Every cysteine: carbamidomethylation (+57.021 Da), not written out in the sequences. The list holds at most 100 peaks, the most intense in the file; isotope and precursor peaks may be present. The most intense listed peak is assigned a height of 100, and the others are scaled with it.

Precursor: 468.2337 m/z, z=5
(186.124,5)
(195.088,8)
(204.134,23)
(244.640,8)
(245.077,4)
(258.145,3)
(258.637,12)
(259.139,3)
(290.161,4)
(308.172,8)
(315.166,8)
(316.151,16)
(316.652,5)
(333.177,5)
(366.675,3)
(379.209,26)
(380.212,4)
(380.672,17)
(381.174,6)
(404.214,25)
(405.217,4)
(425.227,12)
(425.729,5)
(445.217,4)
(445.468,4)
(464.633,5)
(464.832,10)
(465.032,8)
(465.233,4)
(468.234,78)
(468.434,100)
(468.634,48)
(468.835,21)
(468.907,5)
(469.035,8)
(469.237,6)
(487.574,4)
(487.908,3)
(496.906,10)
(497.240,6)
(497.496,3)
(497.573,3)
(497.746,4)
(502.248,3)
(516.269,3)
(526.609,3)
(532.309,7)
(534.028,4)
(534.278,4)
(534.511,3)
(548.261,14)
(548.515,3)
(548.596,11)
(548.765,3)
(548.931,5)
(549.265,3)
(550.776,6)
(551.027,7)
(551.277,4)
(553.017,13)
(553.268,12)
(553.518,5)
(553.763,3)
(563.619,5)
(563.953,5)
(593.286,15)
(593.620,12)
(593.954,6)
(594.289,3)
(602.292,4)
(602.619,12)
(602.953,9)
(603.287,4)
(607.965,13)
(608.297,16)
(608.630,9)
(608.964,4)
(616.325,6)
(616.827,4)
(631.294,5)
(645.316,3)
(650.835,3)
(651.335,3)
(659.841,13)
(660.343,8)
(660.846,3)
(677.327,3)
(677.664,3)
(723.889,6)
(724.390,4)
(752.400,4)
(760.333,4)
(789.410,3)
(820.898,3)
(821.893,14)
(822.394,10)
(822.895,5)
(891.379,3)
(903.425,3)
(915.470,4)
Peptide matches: {"HGLAHDEMKSPREPGYKAEGK": "confident, 99%"}
PTMs: none
Theoretical neutral mass: 2336.1332 Da
Error: -0.4 ppm
Intensity explained: 80%
Organism: Homo sapiens
Ions assigned: 186.124 = y2-H2O; 195.088 = b2; 204.134 = y2; 245.077 = internal-DE; 258.145 = y5-NH3++; 258.637 = b5++; 259.139 = b5++ iso1; 290.161 = b3-H2O; 308.172 = b3; 315.166 = y3-H2O; 316.151 = b6++; 316.652 = b6++ iso1; 333.177 = y3; 379.209 = b4; 380.212 = b4 iso1; 380.672 = b7++; 381.174 = b7++ iso1; 404.214 = y4; 405.217 = y4 iso1; 425.227 = y8++; 425.729 = y8++ iso1; 464.633 = p-H2O^5; 464.832 = p-NH3^5; 465.032 = p-NH3^5 iso1; 465.233 = p-NH3^5 iso2; 468.234 = p^5; 468.434 = p^5 iso1; 468.634 = p^5 iso2; 468.835 = p^5 iso3; 496.906 = b13+++; 497.240 = b13+++ iso1; 497.573 = b13+++ iso2; 516.269 = b5; 526.609 = y14+++; 532.309 = y5; 548.261 = b15+++; 548.596 = b15+++ iso1; 548.931 = b15+++ iso2; 549.265 = b15+++ iso3; 602.619 = b16+++; 602.953 = b16+++ iso1; 603.287 = b16+++ iso2; 607.965 = y16+++; 608.297 = y16+++ iso1; 608.630 = y16+++ iso2; 608.964 = y16+++ iso3; 616.325 = y11++; 616.827 = y11++ iso1; 631.294 = b6; 645.316 = b17+++; 650.835 = y12-H2O++; 651.335 = y12-H2O++ iso1; 659.841 = y12++; 660.343 = y12++ iso1; 660.846 = y12++ iso2; 677.327 = y18+++; 677.664 = y18+++ iso1; 723.889 = y13++; 724.390 = y13++ iso1; 752.400 = y7; 760.333 = b7; 789.410 = y14++; 821.893 = b15++; 822.394 = b15++ iso1; 822.895 = b15++ iso2; 891.379 = b8; 903.425 = b16++

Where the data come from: Sample origin: Homo sapiens. Conditions of this sample: strain: HEK293T; material: cells; treatment: control immunoprecipitation. Digest: trypsin. Frag. method: HCD.